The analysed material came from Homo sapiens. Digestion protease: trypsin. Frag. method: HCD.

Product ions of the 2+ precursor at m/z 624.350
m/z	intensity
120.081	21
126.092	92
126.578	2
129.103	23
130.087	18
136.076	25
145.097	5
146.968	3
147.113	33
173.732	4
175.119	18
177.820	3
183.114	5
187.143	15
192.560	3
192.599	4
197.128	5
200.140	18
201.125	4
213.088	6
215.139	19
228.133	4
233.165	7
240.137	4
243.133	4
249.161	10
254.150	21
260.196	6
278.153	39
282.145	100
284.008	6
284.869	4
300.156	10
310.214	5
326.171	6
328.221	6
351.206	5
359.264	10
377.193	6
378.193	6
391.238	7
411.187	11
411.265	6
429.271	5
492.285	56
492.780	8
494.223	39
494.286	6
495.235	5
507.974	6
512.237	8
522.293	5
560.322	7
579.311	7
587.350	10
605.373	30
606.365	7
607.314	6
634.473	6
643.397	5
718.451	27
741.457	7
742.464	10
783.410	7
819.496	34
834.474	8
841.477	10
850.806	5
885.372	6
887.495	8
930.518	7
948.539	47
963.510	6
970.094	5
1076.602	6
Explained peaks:
129.10	y1-H2O
130.09	y1-NH3
147.11	y1
187.14	internal TL-CO
197.13	internal TL-H2O
215.14	internal TL
278.15	y2
282.15	b2-H2O
300.16	b2
310.21	internal TLI-H2O
328.22	internal TLI
391.24	y3
411.19	b3-H2O
429.27	internal TLIT
492.29	y4
512.24	b4-H2O
587.35	y5-H2O
605.37	y5
718.45	y6
819.50	y7
930.52	y8-H2O
948.54	y8
ID: (ac)-EKETLITIMK
ID confidence: 0.95
Modified residues: acetylation on the N-terminus | Molecular formula: C55H98N12O18S | Monoisotopic mass: 1246.6843 Da | Explained intensity: 50% | Bonds covered: 8 of 9 | From protein: Secretogranin-3 (SCG3, Q8WXD2) | Protein positions: 295-304 | Species: Homo sapiens